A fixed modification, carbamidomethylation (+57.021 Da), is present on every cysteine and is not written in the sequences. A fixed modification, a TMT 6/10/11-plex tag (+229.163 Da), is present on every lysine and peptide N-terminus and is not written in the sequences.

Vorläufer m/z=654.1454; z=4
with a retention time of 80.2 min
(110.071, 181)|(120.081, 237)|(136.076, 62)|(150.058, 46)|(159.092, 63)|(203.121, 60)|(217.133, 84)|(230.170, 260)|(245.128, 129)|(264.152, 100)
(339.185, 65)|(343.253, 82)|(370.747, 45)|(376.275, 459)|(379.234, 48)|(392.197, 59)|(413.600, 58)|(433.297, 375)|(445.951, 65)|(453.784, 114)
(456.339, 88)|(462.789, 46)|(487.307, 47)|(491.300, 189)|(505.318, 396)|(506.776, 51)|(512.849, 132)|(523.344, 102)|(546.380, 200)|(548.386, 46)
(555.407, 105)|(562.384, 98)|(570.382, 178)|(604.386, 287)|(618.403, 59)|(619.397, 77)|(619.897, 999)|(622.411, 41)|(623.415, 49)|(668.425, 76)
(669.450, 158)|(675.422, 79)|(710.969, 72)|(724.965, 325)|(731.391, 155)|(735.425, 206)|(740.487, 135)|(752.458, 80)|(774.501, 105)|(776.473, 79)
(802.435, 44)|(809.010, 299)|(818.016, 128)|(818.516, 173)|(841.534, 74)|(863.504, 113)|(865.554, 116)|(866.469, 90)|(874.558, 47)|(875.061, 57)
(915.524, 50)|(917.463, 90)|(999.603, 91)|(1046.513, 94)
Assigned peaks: {"y1 +K": 376.275, "y2 +E": 505.318, "y3 +V": 604.386, "y4 +M": 735.425, "y5 +M": 866.469, "b1 +I": 343.253, "b2 +L": 456.339, "b5²⁺ +PNK": 512.849, "b6²⁺ +V": 562.384, "b7²⁺ +D": 619.897, "b8²⁺ +P": 668.425, "b9²⁺ +L": 724.965, "b10²⁺ +V": 774.501, "b11²⁺ +S": 818.016, "b12²⁺ +L": 874.558, "y2-H2O": 487.307, "b11-H2O²⁺": 809.010, "b12-H2O²⁺": 865.554, "cleaved tag": 230.170, "b11²⁺ 13C": 818.516, "b12²⁺ 13C": 875.061}
Rank 1: ILPNKVDPLVSLMMVEK (very strong)
Mods: only the fixed ones | Precursor mass error: -3.5 ppm | Bond coverage: 14 of 16 | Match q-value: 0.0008 | Protein: 26S proteasome regulatory subunit 8 (Psmc5, P62196) | Location: 126-142 | Taxon: Mus musculus | Order not fixed by the main ion series: P3-K5

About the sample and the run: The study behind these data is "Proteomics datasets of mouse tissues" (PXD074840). Organism(s): Mus musculus. Tissue-resolved proteome and N-glycoproteome atlas of adult male and female C57BL/6N mice across many tissues. Each tissue was analysed as a TMT 11-plex set of five males and five females plus a pooled reference. Experimental condition: strain: C57BL/6N; sex: male and female mixed in TMT set. Protease: trypsin. Spectra from Orbitrap Exploris 240, fragmentation method HCD.